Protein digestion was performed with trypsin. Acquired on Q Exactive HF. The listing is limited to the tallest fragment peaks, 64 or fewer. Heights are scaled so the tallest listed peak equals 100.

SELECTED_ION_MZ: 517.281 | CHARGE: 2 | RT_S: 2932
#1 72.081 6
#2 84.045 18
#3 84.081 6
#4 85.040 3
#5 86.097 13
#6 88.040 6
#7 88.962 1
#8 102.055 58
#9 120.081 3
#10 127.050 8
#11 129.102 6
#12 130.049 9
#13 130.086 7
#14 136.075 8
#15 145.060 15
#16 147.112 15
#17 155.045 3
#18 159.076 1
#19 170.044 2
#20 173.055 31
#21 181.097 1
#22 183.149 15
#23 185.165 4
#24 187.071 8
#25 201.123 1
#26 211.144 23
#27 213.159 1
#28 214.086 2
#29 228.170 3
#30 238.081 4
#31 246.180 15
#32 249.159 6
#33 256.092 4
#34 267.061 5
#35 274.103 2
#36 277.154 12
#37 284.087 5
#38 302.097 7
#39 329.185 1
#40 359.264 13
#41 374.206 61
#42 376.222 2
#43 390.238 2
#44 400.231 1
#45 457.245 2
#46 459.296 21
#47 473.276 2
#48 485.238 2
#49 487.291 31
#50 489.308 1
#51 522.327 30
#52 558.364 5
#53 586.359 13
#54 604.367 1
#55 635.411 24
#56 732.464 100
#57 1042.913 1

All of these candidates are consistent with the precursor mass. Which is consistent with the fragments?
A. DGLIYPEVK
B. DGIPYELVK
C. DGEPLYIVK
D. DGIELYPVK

The answer is C, DGEPLYIVK.

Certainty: 99%
Peak assignments: 147.112 = y1, 246.180 = y2, 359.264 = y3, 522.327 = y4, 635.411 = y5, 732.464 = y6, 173.055 = b2, 302.097 = b3, 129.102 = y1-18, 130.086 = y1-17, 228.170 = y2-18, 155.045 = b2-18, 284.087 = b3-18, 88.040 = a1, 145.060 = a2, 274.103 = a3, 159.076 = internal GE-28, 183.149 = internal PL-28, 185.165 = internal IV-28, 187.071 = internal GE, 211.144 = internal PL, 213.159 = internal IV, 249.159 = internal LY-28, 277.154 = internal LY, 374.206 = internal PLY, 376.222 = internal YIV, 390.238 = internal LYI, 487.291 = internal PLYI, 489.308 = internal LYIV, 586.359 = internal PLYIV, 72.081 = imm V, 84.045 = imm E-18, 84.081 = imm K-17, 86.097 = imm L/I, 102.055 = imm E, 136.075 = imm Y